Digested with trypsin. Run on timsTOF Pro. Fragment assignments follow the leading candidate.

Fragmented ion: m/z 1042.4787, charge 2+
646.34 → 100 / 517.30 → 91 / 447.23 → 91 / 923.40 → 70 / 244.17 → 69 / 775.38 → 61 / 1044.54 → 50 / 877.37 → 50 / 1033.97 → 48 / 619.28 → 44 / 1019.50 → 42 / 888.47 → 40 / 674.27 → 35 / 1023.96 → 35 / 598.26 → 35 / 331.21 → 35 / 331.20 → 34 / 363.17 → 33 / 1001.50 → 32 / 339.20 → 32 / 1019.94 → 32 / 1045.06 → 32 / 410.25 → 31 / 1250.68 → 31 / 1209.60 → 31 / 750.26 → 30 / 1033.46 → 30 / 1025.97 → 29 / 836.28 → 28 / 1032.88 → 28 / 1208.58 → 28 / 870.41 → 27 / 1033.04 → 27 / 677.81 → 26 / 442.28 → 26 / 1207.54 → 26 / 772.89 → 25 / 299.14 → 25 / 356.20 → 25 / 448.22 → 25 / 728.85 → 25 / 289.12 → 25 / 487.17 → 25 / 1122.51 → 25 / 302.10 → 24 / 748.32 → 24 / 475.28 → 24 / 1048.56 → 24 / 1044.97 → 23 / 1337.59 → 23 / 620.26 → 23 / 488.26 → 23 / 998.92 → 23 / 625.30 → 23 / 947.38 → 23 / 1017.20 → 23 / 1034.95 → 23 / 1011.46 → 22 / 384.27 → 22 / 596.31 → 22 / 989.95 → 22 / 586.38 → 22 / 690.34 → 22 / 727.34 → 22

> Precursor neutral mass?
2082.943 Da, where the mass equals 2 times (m/z − 1.00728).

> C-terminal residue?
K, lysine.

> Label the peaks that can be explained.
244.17 = y2 +PK, 331.20 = y3 +S, 517.30 = y5 +SV, 646.34 = y6 +E, 775.38 = y7 +E, 888.47 = y8 +L, 1019.50 = y9 +M, 447.23 = b4, 619.28 = b6 +GD, 748.32 = b7 +E, 877.37 = b8 +E, 1001.50 = y9-H2O, 1033.46 = precursor-H2O++, 1033.97 = precursor-NH3++, 302.10 = EGD internal

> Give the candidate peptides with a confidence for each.
FGLEGDEESTMLEESVSPK - 99%

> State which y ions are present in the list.
y2, y3, y5, y6, y7, y8 and y9.

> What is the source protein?
Talin-2 (TLN2, Q9Y4G6), residues 412 to 430.